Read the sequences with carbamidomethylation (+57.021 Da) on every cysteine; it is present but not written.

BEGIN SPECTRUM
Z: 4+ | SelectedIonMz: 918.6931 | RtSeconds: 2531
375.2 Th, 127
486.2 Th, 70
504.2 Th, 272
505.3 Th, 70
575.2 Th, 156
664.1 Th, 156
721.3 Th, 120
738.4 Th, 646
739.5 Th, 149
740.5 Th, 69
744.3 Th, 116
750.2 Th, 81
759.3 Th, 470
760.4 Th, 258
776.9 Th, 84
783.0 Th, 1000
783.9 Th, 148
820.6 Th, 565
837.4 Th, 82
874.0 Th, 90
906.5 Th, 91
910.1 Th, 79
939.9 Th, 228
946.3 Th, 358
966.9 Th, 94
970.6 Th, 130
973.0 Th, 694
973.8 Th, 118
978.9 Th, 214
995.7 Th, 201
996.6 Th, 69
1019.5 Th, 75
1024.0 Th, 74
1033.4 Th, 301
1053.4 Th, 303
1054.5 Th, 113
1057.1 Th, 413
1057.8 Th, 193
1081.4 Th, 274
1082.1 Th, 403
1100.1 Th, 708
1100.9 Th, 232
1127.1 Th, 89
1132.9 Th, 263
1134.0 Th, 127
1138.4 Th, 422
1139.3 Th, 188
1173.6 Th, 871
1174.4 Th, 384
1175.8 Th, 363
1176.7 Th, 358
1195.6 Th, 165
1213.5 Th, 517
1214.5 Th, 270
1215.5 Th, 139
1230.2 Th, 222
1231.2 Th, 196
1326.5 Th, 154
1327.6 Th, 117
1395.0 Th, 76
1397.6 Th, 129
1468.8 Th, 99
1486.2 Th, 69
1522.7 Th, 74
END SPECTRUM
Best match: DRDYVASVENELKPMLEDGIAICDTVYAEVEK
Chance of being right: 99%
Mods: only the fixed ones
Precursor mass error: +1.4 ppm
Share of listed intensity explained: 60%
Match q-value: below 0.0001
Neutral mass: 3670.743 Da
Residues whose order the peaks leave open: D1-E17, D18-G19, D24-T25, V30-K32
Assigned peaks:
| m/z | ion |
|---|---|
| 783.0 | b21+++ |
| 1173.6 | b21++ |
| 1100.1 | b29+++ |
| 738.4 | y6+ |
| 820.6 | b22+++ |
| 1213.5 | y10+ |
| 759.3 | b20+++ |
| 1138.4 | b20++ |
| 1057.1 | b28+++ |
| 1053.4 | y9+ |
| 1033.4 | b27+++ |
| 1081.4 | b19++ |
| 504.2 | y4+ |
| 1214.5 | y10+ M+1 |
| 1230.2 | b22++ |
| 978.9 | b26+++ or y26-H2O+++ |
| 995.7 | b17++ |
| 575.2 | y5+ |
| 664.1 | b17+++ or y11++ |
| 1326.5 | y11+ |
| 739.5 | y6+ M+1 |
| 1397.6 | y12+ |
| 375.2 | y3+ |
| 721.3 | y6-NH3+ or b19+++ |
| 1327.6 | y11+ M+1 |
| 1054.5 | y9+ M+1 |
| 906.5 | b8+ or y16++ |
| 837.4 | y7+ |
| 1019.5 | y18-H2O++ |
| 505.3 | y4+ M+1 |
| 486.2 | y4-H2O+ |

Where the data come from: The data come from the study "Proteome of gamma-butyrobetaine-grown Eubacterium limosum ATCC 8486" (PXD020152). Source species: Eubacterium limosum. Conditions of this sample: strain: ATCC 8486; genome: CP019962.1; material: cells; treatment: gamma-butyrobetaine as growth substrate; dose: 50 mM; medium: defined anaerobic low salt medium. The peptides result from digestion with trypsin. Measurements were performed with Orbitrap Fusion as the instrument. Low-resolution MS/MS; allow 0.5 m/z on fragment masses.